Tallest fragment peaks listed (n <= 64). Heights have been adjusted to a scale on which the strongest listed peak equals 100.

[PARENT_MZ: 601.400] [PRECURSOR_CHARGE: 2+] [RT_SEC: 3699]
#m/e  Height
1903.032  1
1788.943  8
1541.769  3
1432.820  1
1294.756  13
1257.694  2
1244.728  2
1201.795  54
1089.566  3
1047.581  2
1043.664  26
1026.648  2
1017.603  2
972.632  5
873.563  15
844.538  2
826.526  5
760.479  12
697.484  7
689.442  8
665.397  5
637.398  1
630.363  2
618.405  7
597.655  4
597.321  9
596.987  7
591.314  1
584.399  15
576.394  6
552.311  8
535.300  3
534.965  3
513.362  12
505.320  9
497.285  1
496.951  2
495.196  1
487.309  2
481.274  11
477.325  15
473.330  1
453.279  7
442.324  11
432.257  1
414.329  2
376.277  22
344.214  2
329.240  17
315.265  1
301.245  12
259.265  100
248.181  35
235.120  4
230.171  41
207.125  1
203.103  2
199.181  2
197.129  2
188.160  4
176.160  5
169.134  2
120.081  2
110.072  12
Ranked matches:
1. [+229.1629]-VLAAIEK[+229.1629]: favoured, 75%
2. [+229.1629]-VLAALEK[+229.1629]: outside chance, 25%
Measured neutral mass: 1200.785 Da
Assignments for the first candidate: 230.171 -> cleaved tag; 301.245 -> a1; 329.240 -> b1; 376.277 -> y1; 414.329 -> a2; 442.324 -> b2; 487.309 -> y2-H2O; 505.320 -> y2; 513.362 -> b3; 584.399 -> b4; 618.405 -> y3; 689.442 -> y4; 697.484 -> b5; 760.479 -> y5; 826.526 -> b6; 873.563 -> y6; 1201.795 -> precursor

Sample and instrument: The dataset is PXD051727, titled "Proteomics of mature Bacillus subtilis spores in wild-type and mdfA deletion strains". Taxonomy: Bacillus subtilis PY79. Conditions of this sample: strain: PY79; material: mature spores; extract: high pH reversed-phase peptide fraction; fraction: 6. Digestion: trypsin. Instrument of acquisition: Orbitrap Fusion.